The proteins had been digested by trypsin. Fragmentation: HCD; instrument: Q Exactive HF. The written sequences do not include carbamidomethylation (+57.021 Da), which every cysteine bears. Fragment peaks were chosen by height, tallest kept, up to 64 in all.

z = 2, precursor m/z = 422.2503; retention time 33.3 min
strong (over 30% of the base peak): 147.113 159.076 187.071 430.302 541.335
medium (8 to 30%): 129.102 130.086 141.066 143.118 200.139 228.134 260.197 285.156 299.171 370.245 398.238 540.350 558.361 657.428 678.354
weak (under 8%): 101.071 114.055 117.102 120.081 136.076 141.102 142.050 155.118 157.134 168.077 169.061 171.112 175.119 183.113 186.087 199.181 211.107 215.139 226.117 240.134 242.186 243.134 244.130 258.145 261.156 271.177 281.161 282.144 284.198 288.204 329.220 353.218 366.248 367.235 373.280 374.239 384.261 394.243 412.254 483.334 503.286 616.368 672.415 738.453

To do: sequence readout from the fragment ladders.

Given a precursor m/z of 422.2503 and a charge of 2+, the neutral mass equals 842.486 Da.

Beginning at water plus a proton (19.018), read the y ions from the C-terminus:
y1 147.113: +128.095 = K
y2 260.197: +113.084 = L/I
y3 373.280: +113.083 = L/I
y4 430.302: +57.022 = G
y5 558.361: +128.059 = Q
y6 657.428: +99.067 = V
The gap from the last y ion to the whole peptide (MH+) is 186.07, which corresponds to a gap consistent with W, or A + D, or E + G

Combined: [186.07]VQGLLK. These steps give only the mass of each gap. Any L could be I.

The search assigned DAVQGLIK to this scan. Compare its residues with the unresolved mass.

Gap 186.07 -> DA (186.064)
The peptide's calculated mass is 842.486 Da.

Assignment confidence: 0.99
Matched peaks:
| m/z | ion |
|---|---|
| 101.071 | Imm-Q |
| 129.102 | y1-H2O |
| 130.086 | y1-NH3 |
| 143.118 | int AV-CO |
| 147.113 | y1 |
| 159.076 | a2 |
| 169.061 | b2-H2O |
| 171.112 | int AV |
| 186.087 | int QG |
| 187.071 | b2 |
| 200.139 | int VQ-CO |
| 228.134 | int VQ |
| 242.186 | y2-H2O |
| 258.145 | a3 |
| 260.197 | y2 |
| 284.198 | int GLI |
| 285.156 | int VQG |
| 299.171 | int AVQ |
| 329.220 | y6^2+ |
| 373.280 | y3 |
| 398.238 | int VQGL |
| 412.254 | int QGLI |
| 430.302 | y4 |
| 541.335 | y5-NH3 |
| 558.361 | y5 |
| 657.428 | y6 |